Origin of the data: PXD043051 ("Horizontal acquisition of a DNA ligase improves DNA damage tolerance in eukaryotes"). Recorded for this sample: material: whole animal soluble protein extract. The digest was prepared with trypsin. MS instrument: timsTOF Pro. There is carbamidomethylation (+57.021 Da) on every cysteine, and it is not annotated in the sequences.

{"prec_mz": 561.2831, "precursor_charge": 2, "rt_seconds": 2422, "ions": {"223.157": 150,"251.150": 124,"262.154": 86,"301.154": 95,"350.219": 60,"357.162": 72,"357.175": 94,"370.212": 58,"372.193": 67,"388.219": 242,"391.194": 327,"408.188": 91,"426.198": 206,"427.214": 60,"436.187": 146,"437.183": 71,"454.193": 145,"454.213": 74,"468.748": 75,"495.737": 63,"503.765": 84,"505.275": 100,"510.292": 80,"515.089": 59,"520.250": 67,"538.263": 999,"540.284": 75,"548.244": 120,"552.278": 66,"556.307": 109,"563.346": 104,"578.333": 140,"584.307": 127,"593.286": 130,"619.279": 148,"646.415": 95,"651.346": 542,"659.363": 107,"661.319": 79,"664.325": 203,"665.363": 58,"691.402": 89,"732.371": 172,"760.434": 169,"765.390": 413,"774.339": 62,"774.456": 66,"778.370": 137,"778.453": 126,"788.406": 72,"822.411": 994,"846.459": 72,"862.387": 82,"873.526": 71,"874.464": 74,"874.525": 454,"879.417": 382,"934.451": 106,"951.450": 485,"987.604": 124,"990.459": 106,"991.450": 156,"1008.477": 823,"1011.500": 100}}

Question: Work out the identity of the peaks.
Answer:
mz,ion
262.154,y2
391.194,y3
538.263,y4
651.346,y5
765.390,y6
822.411,y7
951.450,y8
1008.477,y9
357.175,b4
584.307,b6
520.250,y4-H2O
990.459,y9-H2O
991.450,y9-NH3
495.737,y9-H2O 2+
454.193,b5-NH3
556.307,a6
552.278,precursor-H2O 2+

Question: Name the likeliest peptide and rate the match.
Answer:
1. LGEGNLFESR: 99%

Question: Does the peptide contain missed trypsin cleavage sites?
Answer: No missed cleavages.

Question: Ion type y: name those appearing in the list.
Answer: y2, y3, y4, y5, y6, y7, y8 and y9.

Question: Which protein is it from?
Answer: glutathione transferase (EDS130_LOCUS2769, A0A813Q2E9, Adineta ricciae), residues 183 to 192; number of other genes with the same peptide: 6.

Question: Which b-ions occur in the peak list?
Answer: b4 and b6.